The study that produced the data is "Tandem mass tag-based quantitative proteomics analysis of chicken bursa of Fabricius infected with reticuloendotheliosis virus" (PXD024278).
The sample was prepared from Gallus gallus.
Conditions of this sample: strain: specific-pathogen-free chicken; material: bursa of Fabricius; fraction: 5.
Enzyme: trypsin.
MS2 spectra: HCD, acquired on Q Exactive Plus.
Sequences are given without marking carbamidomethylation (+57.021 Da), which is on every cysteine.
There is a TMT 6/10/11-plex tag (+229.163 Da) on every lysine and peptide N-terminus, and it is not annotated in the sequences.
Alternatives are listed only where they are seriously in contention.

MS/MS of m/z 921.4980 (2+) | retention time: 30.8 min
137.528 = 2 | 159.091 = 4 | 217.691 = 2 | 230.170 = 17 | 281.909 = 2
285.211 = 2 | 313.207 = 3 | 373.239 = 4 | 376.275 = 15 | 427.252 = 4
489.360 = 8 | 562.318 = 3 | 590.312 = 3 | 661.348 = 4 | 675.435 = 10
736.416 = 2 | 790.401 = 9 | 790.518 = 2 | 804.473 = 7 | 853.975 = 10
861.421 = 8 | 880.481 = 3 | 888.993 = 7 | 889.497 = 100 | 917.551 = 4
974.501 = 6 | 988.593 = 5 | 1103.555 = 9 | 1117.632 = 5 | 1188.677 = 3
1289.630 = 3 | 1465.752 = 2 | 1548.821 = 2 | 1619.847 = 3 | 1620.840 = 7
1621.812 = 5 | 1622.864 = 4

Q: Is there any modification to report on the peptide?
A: Yes, the peptide carries oxidation on M1.

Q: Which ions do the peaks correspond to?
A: {"376.275": "y1", "489.360": "y2", "675.435": "y3", "804.473": "y4", "917.551": "y5", "988.593": "y6", "1117.632": "y7", "1188.677": "y8", "1465.752": "y10", "590.312": "b3-CH4SO", "661.348": "b4-CH4SO", "861.421": "b6-CH4SO", "974.501": "b7-CH4SO", "1103.555": "b8-CH4SO", "1289.630": "b9-CH4SO", "889.497": "parent-CH4SO 2+", "159.091": "imm(W)", "230.170": "intact tag"}

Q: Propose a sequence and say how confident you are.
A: M(ox)NYAEAIEWLK (near certain, 99%)